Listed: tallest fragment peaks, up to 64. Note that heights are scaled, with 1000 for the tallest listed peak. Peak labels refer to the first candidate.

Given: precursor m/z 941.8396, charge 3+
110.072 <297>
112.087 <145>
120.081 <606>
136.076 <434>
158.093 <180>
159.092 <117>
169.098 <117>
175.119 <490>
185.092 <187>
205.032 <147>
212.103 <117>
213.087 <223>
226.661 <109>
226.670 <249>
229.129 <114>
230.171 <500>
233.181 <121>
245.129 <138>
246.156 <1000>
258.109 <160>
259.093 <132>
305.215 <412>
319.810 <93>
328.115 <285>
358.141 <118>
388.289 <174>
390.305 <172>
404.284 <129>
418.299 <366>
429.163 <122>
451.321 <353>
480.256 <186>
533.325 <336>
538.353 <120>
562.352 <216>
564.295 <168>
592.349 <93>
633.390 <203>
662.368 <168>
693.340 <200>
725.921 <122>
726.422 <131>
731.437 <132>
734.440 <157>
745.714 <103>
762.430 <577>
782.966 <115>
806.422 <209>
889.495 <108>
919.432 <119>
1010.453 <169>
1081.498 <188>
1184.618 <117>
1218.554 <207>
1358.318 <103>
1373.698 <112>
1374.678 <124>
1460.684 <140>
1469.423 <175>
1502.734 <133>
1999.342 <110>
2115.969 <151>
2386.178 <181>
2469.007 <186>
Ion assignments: [(112.087, "imm(R-NH3)"), (158.093, "y1-NH3"), (175.119, "y1"), (229.129, "y2-NH3"), (246.156, "y2"), (305.215, "cleaved tag"), (390.305, "a1"), (418.299, "b1"), (533.325, "b2"), (662.368, "b3"), (725.921, "b7^2+"), (726.422, "b7^2+ M+1"), (889.495, "b5"), (919.432, "y8"), (1373.698, "y12"), (1502.734, "y13")]
Sequence: [TMTpro]-IDEINK[TMTpro]ELNQVMEQLGDAR [almost certain, 99%]
Modified residues: a TMTpro tag on the N-terminus and a TMTpro tag on K6
Elemental formula: C108[13C]14H205N29[15N]4O40S
Precursor error: -4.4 ppm
Backbone bonds with an ion: 9 of 18
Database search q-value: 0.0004
Species: Homo sapiens
Observed mass: 2822.497 Da
Order not fixed by the main ion series: I4-N5, L8-V11, M12-D17

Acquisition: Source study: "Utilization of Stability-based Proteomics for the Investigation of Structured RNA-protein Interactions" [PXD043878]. Derived from Homo sapiens. Experimental condition: strain: LNCaP; material: nuclear lysate. Proteins were proteolysed with trypsin. MS instrument: Orbitrap Exploris 480 | fragmentation: HCD.